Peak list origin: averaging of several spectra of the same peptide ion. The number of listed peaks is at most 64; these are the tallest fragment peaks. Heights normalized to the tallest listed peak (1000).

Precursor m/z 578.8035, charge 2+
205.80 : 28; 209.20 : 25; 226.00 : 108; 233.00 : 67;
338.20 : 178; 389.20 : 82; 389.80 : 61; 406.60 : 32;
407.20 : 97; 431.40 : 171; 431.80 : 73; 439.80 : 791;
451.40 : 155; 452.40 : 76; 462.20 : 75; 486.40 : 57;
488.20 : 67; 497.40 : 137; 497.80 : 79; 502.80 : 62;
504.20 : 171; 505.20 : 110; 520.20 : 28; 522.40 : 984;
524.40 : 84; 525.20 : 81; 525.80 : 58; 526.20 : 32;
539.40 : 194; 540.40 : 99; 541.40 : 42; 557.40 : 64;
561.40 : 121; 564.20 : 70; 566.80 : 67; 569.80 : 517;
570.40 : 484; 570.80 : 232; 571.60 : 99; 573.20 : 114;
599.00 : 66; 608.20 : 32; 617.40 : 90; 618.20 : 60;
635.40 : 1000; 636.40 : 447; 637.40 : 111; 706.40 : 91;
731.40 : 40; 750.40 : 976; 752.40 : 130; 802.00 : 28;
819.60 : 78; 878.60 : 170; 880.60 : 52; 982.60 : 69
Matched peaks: {"338.20": "y2 +YR", "451.40": "y3 +L", "522.40": "y4 +A", "750.40": "y6 +DI", "878.60": "y7 +K", "439.80": "y7 2+", "497.40": "y8 2+ +D", "407.20": "b3 +YDK", "706.40": "b6 +DIA", "819.60": "b7 +L", "982.60": "b8 +Y", "389.20": "b3-H2O", "504.20": "b4-H2O", "617.40": "b5-H2O", "635.40": "y5 or b5", "569.80": "precursor-H2O 2+"}
Top candidate: YDKDIALYR
ID confidence: confident, 99%
Runners-up: nothing close
Mods: none | Molecular formula: C53H81N13O16 | Calculated monoisotopic mass: 1155.5924 Da | Backbone bonds with an ion: 7 of 8

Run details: The material is from Danio rerio. Fragmentation was done with CID. Fragment tolerance: 0.5 m/z.